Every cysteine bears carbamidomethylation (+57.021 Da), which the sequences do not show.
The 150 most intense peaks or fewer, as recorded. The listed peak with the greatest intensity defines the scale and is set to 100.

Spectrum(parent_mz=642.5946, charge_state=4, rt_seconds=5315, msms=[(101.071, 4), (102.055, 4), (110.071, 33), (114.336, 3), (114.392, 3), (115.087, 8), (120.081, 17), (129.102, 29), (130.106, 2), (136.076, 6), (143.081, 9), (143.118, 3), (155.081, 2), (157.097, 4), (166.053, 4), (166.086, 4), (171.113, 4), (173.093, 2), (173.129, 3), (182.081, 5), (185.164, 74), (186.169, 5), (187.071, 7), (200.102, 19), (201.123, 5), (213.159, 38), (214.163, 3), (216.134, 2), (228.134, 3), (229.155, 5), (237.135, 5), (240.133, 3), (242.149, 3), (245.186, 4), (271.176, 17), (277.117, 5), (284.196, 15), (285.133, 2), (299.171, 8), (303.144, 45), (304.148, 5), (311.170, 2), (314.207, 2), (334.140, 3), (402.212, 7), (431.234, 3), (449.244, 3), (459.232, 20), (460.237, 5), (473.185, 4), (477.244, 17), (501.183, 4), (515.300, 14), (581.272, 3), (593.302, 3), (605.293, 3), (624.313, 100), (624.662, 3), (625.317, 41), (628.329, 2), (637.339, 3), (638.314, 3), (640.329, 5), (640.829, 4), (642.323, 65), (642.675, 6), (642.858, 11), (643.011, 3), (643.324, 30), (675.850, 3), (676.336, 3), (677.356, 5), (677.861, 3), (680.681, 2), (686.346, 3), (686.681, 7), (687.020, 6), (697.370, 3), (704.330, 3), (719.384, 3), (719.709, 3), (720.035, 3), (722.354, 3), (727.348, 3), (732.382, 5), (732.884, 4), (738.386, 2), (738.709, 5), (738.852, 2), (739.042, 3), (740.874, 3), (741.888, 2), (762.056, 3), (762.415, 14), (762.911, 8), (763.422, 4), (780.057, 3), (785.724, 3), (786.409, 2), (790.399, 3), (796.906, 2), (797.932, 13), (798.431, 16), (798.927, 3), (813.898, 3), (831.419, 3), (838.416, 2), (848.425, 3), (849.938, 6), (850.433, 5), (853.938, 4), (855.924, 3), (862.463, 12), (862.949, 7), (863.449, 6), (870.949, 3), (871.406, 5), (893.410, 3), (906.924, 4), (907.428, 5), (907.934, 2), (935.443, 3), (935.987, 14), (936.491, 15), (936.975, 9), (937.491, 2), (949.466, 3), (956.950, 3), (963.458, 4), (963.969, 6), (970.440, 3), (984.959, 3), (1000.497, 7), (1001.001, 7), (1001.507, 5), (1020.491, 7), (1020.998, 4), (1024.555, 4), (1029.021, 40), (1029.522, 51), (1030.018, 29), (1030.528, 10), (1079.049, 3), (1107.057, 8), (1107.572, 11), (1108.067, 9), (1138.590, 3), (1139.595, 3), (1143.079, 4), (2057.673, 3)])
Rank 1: IVAAGVGEFEAGISKNGQTREHALL - very strong, 99%
Mods: none | Elemental formula: C112H183N33O36 | Error: -0.4 ppm | Bonds covered: 14 of 24 | Precursor neutral mass: 2566.349 Da
Explained peaks:
* 101.071 = Q immonium
* 102.055 = E immonium
* 110.071 = H immonium
* 120.081 = F immonium
* 185.164 = a2
* 186.169 = a2 iso1
* 200.102 = int. AAG
* 213.159 = b2
* 214.163 = b2 iso1
* 228.134 = int. AGV
* 242.149 = int. VAA
* 245.186 = y2
* 284.196 = b3
* 299.171 = int. VAAG
* 334.140 = int. GEF
* 677.356 = y12^2+
* 677.861 = y12^2+ iso1
* 686.346 = y19^3+
* 686.681 = y19^3+ iso1
* 687.020 = y19^3+ iso2
* 719.384 = y20^3+
* 738.386 = y21^3+
* 762.056 = y22^3+
* 762.415 = y14^2+
* 762.911 = y14^2+ iso1
* 785.724 = y23^3+
* 797.932 = y15^2+
* 798.431 = y15^2+ iso1
* 798.927 = y15^2+ iso2
* 853.938 = y16-17^2+
* 855.924 = b18-18^2+
* 862.463 = y16^2+
* 935.987 = y17^2+
* 936.491 = y17^2+ iso1
* 1000.497 = y18^2+
* 1001.001 = y18^2+ iso1
* 1001.507 = y18^2+ iso2
* 1020.491 = y19-17^2+
* 1020.998 = y19-17^2+ iso1
* 1024.555 = y9
* 1029.021 = y19^2+
* 1029.522 = y19^2+ iso1
* 1030.018 = y19^2+ iso2
* 1030.528 = y19^2+ iso3
* 1107.057 = y21^2+
* 1138.590 = y10
* 1139.595 = y10 iso1

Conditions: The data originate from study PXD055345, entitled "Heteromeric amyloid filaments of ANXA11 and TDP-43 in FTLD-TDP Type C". The origin of the sample is Homo sapiens. Sarkosyl-insoluble filaments were extracted from cortex of individuals with FTLD-TDP Type C and analysed by chymotryptic peptide mass spectrometry. The aim was to identify the proteins that make up the filaments, including ANXA11 together with TDP-43. Runs are STAGE-tip peptide fractions from two individuals. The sample: material: prefrontal cortex, sarkosyl-insoluble filament extract; clinical group: FTLD-TDP type C; extract: sarkosyl-insoluble, chymotrypsin digest; fraction: 5. The protein sample was treated with chymotrypsin for digestion. Fragmentation was carried out by HCD, with Q Exactive Plus as the instrument.